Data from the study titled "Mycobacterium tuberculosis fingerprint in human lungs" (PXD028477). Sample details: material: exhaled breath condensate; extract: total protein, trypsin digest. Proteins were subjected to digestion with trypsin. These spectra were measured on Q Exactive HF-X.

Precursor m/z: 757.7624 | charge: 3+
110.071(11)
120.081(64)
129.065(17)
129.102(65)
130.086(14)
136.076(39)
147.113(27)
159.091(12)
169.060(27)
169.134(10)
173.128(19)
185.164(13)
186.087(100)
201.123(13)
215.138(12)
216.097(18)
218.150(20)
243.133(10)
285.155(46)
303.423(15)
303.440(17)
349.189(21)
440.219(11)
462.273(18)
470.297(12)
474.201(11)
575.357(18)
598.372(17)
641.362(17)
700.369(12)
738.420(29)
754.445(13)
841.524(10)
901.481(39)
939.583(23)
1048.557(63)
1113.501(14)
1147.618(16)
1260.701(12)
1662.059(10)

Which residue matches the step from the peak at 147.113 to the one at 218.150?
Gap 71.037: alanine (A), residue mass 71.037.

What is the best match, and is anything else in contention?
GQVLKDLKELVFYYLIMAK - 99%

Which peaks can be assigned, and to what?
y1	147.11
y2	218.15
y3	349.19
y4	462.27
y5	575.36
y6	738.42
y7	901.48
y8	1048.56
y9	1147.62
y10	1260.70
b2	186.09
b3	285.16
b6	641.36
b7	754.45
y1-H2O	129.10
y1-NH3	130.09
y2-NH3	201.12
b2-NH3	169.06
EL-CO internal	215.14
EL internal	243.13
YYL internal	440.22
LKDL internal	470.30
FYY internal	474.20
immonium F	120.08
immonium Y	136.08